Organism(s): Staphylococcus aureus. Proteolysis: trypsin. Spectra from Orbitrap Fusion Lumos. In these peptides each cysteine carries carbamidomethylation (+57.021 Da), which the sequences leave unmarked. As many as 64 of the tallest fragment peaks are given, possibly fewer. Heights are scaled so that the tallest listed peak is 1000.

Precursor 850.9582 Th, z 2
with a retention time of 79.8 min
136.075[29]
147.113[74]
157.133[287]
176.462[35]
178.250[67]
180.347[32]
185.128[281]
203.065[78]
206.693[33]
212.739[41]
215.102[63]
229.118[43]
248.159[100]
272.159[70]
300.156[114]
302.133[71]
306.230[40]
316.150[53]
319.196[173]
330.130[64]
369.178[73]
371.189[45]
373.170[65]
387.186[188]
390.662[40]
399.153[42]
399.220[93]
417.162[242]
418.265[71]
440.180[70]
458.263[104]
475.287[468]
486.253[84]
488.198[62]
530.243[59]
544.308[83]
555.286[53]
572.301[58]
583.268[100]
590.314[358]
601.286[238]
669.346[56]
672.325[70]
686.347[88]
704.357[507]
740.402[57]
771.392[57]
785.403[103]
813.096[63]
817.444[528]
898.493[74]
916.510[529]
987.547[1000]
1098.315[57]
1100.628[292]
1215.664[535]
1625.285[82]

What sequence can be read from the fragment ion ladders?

A precursor at m/z 850.9582 with charge 2+ means a neutral mass of 1699.902 Da.

y series, read from the C-terminus, beginning at water plus a proton (19.018):
y1 147.113: +128.095 = K
y2 248.159: +101.046 = T
y3 319.196: +71.037 = A
y4 418.265: +99.069 = V
y5 475.287: +57.022 = G
y6 590.314: +115.027 = possibly D
y7 704.357: +114.043 = N
y8 817.444: +113.087 = L/I
y9 916.510: +99.066 = V
y10 987.547: +71.037 = A
y11 1100.628: +113.081 = L/I
y12 1215.664: +115.036 = D
Step from the last y ion to MH+: 485.25 = a gap that this step does not resolve

b ions: N-terminus first, starting mass one proton (1.007):
b2 185.128: +184.121 = possibly A + L/I
b3 272.159: +87.031 = S
b4 387.186: +115.027 = D
b5 486.253: +99.067 = V
b6 601.286: +115.033 = D
b8 785.403: +184.117 = possibly A + L/I

Reading, N- to C-terminus: [184.121]SDVDLAVLN[115.027]GVATK (unresolved stretches are given as masses). Any L could be I.

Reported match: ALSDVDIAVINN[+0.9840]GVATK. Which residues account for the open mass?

Gap 184.121 -> AL (184.121)
Gap 115.027 -> N[+0.9840] (115.027)
The peptide's calculated mass is 1699.899 Da.

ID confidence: 0.98
Explained peaks:
m/z 147.113: y1
m/z 248.159: y2
m/z 319.196: y3
m/z 418.265: y4
m/z 475.287: y5
m/z 590.314: y6
m/z 704.357: y7
m/z 817.444: y8
m/z 916.510: y9
m/z 987.547: y10
m/z 1100.628: y11
m/z 1215.664: y12
m/z 185.128: b2
m/z 272.159: b3
m/z 387.186: b4
m/z 486.253: b5
m/z 601.286: b6
m/z 785.403: b8
m/z 458.263: y5-NH3
m/z 572.301: y6-H2O
m/z 686.347: y7-H2O
m/z 898.493: y9-H2O
m/z 369.178: b4-H2O
m/z 583.268: b6-H2O
m/z 157.133: a2
m/z 203.065: internal SD
m/z 215.102: internal DV
m/z 229.118: internal DI
m/z 300.156: internal DIA
m/z 302.133: internal SDV
m/z 316.150: internal LSD
m/z 330.130: internal DVD
m/z 399.220: internal VDIA
m/z 417.162: internal SDVD